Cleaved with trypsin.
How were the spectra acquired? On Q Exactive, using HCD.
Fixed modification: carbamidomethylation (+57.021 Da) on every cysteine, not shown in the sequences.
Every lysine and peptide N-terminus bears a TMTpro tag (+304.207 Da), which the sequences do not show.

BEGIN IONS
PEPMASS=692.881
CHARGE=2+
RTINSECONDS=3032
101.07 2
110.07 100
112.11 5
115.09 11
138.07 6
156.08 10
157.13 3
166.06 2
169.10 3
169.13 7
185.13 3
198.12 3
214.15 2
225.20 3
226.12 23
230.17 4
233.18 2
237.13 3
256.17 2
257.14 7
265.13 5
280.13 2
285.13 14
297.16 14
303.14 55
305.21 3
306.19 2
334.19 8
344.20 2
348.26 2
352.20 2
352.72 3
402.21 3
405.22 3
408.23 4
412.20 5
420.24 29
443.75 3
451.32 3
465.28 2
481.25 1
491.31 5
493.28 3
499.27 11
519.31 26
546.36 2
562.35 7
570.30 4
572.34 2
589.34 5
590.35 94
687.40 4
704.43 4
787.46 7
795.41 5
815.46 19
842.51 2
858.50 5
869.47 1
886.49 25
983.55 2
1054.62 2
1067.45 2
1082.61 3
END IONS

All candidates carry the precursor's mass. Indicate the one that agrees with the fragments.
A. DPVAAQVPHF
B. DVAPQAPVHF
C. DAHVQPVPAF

Best fit: B

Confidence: very strong, 99%
Peak annotations: y2 +HF 303.14, y3 +V 402.21, y4 +P 499.27, y5 +A 570.30, y7 +PQ 795.41, b1 +D 420.24, b2 +V 519.31, b3 +A 590.35, b4 +P 687.40, b5 +Q 815.46, b6 +A 886.49, b7 +P 983.55, b8 +V 1082.61, y2-H2O 285.13, y4-H2O 481.25, b3-H2O 572.34, b6-NH3 869.47, a2 491.31, a3 562.35, a5 787.46, a6 858.50, a8 1054.62, int(AP) 169.10, int(PQ-CO) 198.12, int(PQ) 226.12, int(VH) 237.13, int(APQ) 297.16, int(PVH) 334.19, int(APVH) 405.22, int(PQAPV) 493.28, immonium Q 101.07, immonium H 110.07, whole tag 305.21